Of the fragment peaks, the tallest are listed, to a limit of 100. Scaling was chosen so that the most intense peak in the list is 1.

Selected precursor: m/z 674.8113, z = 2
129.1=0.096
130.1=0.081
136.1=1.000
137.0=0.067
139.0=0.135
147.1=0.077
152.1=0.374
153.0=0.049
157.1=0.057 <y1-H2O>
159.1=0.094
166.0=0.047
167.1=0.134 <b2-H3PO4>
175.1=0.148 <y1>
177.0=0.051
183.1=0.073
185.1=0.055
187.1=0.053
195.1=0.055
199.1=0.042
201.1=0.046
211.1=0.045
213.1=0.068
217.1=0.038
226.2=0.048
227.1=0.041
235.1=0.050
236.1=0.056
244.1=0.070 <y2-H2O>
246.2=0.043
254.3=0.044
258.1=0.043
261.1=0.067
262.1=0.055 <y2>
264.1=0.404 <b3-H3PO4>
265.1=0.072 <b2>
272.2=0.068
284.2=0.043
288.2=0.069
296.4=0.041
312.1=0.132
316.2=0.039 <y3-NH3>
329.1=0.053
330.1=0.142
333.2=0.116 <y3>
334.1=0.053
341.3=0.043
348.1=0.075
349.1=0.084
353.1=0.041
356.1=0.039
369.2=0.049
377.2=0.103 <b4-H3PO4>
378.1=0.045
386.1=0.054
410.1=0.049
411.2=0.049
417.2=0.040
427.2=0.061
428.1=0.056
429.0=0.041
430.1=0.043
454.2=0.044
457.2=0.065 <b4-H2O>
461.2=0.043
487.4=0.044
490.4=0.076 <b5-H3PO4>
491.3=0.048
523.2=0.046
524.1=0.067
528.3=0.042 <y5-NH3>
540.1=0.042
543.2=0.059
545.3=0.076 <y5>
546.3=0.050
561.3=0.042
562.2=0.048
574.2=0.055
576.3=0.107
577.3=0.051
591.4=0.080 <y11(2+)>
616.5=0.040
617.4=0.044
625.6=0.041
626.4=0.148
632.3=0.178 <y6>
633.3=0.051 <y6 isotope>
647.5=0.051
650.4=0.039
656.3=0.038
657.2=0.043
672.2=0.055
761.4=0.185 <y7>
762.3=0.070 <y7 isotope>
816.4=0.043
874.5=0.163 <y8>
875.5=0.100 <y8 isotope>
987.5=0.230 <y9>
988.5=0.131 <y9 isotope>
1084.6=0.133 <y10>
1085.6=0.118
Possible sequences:
1. S[Phospho]PPLLESPDASR - 0.99
Formula: C54H90N15O23P | Matched intensity: 33% | Neutral mass: 1347.608 Da | Stretches of unproven order: P8-D9

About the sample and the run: The sample analysed here came from Mus musculus. Spectra were acquired on Orbitrap Fusion Lumos. Expect fragment mass errors of up to 0.5 m/z.